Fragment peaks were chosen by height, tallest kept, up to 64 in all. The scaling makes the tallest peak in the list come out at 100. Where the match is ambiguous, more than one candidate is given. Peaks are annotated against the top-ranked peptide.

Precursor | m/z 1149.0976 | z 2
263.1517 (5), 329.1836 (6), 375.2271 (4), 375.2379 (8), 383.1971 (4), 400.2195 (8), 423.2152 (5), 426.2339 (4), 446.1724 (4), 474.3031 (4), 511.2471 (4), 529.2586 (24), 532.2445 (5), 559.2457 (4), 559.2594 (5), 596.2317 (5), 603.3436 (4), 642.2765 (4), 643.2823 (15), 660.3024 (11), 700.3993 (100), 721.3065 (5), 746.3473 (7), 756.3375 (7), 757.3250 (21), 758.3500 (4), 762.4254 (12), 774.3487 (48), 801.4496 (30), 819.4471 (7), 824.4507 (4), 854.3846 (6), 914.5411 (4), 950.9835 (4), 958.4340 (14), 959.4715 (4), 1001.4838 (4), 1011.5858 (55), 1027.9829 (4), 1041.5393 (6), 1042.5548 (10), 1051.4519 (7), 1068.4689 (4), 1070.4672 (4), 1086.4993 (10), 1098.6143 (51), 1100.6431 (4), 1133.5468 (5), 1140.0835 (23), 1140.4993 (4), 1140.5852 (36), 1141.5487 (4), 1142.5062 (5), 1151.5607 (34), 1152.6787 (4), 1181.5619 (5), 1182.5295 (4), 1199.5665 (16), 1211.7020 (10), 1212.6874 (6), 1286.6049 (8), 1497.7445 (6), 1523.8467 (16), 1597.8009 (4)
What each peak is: none
Leading candidate: not identified
Measured neutral mass: 2296.181 Da

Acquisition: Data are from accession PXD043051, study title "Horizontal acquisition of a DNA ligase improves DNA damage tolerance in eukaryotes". Sampled organism(s): Adineta vaga. Recorded for this sample: material: whole animal soluble protein extract. Digest: trypsin. The instrument was timsTOF Pro.